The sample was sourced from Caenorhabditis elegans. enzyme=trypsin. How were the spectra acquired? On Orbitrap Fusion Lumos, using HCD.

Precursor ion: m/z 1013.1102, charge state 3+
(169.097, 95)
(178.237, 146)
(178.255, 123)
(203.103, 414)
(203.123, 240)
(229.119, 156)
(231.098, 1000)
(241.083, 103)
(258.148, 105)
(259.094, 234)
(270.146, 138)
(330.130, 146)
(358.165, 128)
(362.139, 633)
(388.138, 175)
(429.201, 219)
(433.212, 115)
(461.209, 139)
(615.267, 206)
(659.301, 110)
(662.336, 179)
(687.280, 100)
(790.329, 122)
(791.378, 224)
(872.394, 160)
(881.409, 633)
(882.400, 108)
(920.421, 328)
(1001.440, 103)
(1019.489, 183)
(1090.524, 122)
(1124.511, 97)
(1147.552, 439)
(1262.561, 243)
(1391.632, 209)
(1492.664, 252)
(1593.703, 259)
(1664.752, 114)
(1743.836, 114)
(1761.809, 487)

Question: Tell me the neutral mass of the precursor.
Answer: Taking the proton mass 1.00728 off the m/z and then multiplying by 3 gives 3036.309 Da.

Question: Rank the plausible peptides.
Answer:
- TEMVEEAVEEEPATTEDGAVEEEKEEK (0.99)

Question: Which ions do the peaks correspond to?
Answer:
203.103 y_3(2+)
662.336 y_5
791.378 y_6
920.421 y_7
1019.489 y_8
1090.524 y_9
1147.552 y_10
1262.561 y_11
1391.632 y_12
1492.664 y_13
1593.703 y_14
1664.752 y_15
1761.809 y_16
881.409 y_16(2+)
1124.511 y_20(2+)
231.098 b_2
362.139 b_3
461.209 b_4
790.329 b_7
258.148 y_2-H2O
872.394 y_16-H2O(2+)
1001.440 y_18-H2O(2+)
433.212 a_4
169.097 int. PA
229.119 int. VE
241.083 int. EE-H2O
259.094 int. EE
270.146 int. PAT
330.130 int. EEA
388.138 int. EEE
429.201 int. VEEA
615.267 int. PATTED

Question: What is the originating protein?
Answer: Endoplasmin homolog (enpl-1, Q22235), residues 274 to 300.

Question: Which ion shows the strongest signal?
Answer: m/z 231.098 = b_2; the first 2 residues (TE), charge 1+.